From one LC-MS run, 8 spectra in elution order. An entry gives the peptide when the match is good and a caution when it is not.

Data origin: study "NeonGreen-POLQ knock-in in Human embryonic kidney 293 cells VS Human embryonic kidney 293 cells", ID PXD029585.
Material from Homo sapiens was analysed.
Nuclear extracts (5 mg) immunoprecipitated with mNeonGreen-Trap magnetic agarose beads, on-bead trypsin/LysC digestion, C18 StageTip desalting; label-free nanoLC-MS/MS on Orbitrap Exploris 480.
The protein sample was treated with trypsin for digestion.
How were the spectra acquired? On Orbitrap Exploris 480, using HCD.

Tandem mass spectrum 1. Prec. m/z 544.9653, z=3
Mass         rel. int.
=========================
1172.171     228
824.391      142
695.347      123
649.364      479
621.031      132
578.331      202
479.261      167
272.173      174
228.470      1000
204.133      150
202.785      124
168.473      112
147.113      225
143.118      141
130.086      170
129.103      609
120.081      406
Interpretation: unknown

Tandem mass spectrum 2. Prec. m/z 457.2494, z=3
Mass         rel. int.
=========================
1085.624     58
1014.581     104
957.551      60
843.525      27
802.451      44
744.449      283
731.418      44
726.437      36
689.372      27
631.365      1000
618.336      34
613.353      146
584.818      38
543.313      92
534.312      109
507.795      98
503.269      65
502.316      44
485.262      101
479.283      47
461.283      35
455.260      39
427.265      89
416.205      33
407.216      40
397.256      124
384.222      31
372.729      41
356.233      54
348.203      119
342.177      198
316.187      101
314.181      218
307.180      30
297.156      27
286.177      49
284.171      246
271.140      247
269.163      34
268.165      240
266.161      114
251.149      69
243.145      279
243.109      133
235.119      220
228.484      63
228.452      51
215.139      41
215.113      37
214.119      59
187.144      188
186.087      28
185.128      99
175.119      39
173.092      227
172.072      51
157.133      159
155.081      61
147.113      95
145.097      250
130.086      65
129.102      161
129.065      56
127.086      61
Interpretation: LAGPPSCIVPLM[Oxidation]R [doubtful, 20%]; alternatively LAGPPSCIPVLM[Oxidation]R [doubtful, 5%]
These differ by one swap of neighbours.
Ion assignments (best match):
mz,ion
175.12,y1
631.37,y5
316.19,y5(2+)
744.45,y6
372.73,y6(2+)
185.13,b2
157.13,a2

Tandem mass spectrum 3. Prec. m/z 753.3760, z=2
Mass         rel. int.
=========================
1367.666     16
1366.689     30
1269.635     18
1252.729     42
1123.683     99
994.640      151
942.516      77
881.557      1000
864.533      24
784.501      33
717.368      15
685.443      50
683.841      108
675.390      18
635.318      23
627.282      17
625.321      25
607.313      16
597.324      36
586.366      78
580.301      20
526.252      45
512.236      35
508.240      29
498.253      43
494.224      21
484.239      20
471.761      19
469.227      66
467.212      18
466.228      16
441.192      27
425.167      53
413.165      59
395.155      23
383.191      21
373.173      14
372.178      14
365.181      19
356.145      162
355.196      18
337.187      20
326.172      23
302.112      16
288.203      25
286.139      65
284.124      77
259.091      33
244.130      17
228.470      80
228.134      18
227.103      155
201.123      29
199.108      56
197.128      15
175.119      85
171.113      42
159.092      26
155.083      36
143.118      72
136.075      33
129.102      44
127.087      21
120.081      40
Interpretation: no peptide assigned
Some peaks fit a peptide that may have been co-isolated: VGPEELPVVGQLLR, charge 2, m/z 753.44; its peaks: y1 175.12, y2 288.20, b4 383.19, b5 512.24, y5 586.37, b6 625.32, y7 784.50, y8 881.56, y9 994.64, y10 1123.68, y11 1252.73

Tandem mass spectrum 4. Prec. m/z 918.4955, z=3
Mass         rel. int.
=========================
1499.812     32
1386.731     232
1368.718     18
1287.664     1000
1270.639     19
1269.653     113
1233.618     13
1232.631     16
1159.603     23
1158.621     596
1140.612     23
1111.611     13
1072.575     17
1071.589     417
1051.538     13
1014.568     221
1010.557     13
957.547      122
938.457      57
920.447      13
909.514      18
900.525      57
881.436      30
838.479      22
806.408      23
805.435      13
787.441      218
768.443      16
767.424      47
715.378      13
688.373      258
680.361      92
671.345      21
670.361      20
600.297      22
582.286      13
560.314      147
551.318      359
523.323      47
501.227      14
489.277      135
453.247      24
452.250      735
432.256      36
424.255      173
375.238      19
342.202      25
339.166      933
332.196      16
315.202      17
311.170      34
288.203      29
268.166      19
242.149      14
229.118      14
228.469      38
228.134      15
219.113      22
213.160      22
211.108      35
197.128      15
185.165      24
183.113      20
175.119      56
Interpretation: no reliable match

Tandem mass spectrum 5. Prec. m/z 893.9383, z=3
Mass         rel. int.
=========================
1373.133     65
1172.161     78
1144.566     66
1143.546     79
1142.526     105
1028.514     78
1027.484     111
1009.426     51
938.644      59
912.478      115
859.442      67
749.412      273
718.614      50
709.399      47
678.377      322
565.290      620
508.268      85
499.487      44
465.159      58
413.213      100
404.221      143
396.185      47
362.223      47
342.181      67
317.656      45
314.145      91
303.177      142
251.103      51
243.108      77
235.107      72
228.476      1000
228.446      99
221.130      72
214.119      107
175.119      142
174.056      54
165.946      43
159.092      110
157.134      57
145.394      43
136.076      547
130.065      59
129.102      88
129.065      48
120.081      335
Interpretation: none found

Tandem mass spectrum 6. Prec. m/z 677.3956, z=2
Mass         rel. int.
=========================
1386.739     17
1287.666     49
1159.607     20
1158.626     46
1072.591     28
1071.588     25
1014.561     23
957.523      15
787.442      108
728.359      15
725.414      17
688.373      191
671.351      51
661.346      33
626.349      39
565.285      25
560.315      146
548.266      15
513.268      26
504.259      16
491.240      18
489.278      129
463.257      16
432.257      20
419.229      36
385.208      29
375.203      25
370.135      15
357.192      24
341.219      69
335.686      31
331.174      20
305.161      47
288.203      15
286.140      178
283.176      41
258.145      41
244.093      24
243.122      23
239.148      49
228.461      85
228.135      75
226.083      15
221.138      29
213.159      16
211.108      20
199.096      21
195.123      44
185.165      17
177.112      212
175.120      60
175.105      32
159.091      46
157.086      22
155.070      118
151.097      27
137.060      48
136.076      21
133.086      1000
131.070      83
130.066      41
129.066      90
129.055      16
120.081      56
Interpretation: no reliable match

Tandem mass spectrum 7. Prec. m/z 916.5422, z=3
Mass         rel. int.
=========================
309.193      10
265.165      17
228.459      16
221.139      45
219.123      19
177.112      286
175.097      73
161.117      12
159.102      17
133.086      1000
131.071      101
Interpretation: unknown

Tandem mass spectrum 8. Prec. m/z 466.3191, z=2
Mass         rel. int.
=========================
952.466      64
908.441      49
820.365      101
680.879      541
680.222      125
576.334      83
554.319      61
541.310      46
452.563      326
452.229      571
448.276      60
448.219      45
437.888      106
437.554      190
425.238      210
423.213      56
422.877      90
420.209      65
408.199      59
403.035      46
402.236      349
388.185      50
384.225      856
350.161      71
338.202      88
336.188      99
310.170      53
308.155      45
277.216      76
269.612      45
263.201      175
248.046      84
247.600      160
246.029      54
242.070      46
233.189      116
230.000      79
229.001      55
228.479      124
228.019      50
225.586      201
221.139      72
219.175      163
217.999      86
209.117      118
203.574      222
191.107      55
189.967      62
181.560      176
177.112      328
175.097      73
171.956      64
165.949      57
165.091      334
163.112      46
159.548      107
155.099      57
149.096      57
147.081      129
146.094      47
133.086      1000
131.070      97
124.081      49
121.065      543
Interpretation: unassigned